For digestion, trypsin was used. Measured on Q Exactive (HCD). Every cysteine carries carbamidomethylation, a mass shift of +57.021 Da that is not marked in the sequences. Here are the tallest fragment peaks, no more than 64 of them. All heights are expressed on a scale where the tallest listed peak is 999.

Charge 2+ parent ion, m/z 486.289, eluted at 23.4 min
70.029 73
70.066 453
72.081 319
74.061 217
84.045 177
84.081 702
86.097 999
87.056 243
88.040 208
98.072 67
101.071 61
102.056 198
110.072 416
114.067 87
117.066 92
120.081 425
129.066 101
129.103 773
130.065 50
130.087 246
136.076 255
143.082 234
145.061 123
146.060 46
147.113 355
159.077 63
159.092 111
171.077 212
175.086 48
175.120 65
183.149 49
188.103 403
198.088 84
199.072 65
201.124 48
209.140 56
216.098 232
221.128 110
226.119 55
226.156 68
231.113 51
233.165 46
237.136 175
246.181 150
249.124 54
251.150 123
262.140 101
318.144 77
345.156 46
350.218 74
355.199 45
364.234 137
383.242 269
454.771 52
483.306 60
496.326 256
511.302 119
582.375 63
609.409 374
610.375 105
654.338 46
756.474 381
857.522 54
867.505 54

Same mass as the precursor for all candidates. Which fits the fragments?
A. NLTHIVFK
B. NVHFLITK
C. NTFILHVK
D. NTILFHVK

Chosen: C (NTFILHVK).

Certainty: high
Identified fragments:
147.113 y1
246.181 y2
383.242 y3
496.326 y4
609.409 y5
756.474 y6
857.522 y7
216.098 b2
129.103 y1-H2O
130.087 y1-NH3
198.088 b2-H2O
199.072 b2-NH3
345.156 b3-H2O
87.056 a1
188.103 a2
209.140 int HV-CO
221.128 int TF-CO
231.113 int TF-H2O
237.136 int HV
249.124 int TF
251.150 int LH
350.218 int LHV
364.234 int ILH
511.302 int FILH
72.081 immonium V
74.061 immonium T
84.081 immonium K-NH3
86.097 immonium L/I
110.072 immonium H
120.081 immonium F